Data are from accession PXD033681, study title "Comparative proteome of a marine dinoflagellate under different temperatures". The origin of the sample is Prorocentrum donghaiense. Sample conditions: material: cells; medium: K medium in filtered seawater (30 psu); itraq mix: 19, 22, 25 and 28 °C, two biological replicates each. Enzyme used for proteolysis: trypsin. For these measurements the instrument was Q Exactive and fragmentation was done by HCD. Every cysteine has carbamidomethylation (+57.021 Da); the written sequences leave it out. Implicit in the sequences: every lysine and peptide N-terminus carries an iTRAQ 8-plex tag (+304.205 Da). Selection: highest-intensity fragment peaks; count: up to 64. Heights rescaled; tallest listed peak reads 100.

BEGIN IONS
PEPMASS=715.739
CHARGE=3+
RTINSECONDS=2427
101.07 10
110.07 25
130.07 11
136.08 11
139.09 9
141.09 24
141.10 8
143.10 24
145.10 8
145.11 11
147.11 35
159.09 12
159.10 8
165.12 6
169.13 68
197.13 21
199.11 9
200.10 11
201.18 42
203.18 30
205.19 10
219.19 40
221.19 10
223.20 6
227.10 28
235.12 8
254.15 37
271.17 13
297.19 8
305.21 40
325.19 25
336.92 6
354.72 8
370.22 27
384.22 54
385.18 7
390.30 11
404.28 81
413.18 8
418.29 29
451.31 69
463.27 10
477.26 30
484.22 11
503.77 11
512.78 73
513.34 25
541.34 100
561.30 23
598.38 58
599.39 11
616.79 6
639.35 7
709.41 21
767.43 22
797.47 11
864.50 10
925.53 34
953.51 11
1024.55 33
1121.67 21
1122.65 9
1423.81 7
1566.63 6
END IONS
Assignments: 451.31 (y1 +K), 598.38 (y2 +F), 797.47 (y4 +AQ), 925.53 (y6 +GA), 463.27 (y6++), 1121.67 (y8 +PV), 404.28 (b1 +V), 541.34 (b2 +H), 271.17 (b2++), 767.43 (b4 +PE), 384.22 (b4++), 953.51 (b5 +W), 477.26 (b5++), 1024.55 (b6 +A), 512.78 (b6++), 561.30 (b7++ +P), 639.35 (b9++ +VG), 709.41 (y3-NH3), 503.77 (b6-H2O++), 513.34 (a2), 169.13 (internal-PV-CO), 197.13 (internal-PV), 199.11 (internal-PE-CO), 200.10 (internal-AQ), 227.10 (internal-PE), 254.15 (internal-PVG), 325.19 (internal-APVG), 413.18 (internal-PEW), 484.22 (internal-PEWA), 101.07 (Q immonium), 110.07 (H immonium), 159.09 (W immonium), 305.21 (whole tag)
Call: VHPEWAPVGAAQFK (0.99)
Mods: only the fixed ones
Formula: C87[13C]14H153N25[15N]2O24
Calculated mass: 2144.1992 Da
Explained intensity: 69%
Backbone bonds with an ion: 11 of 13
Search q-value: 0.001
Neutral mass: 2144.195 Da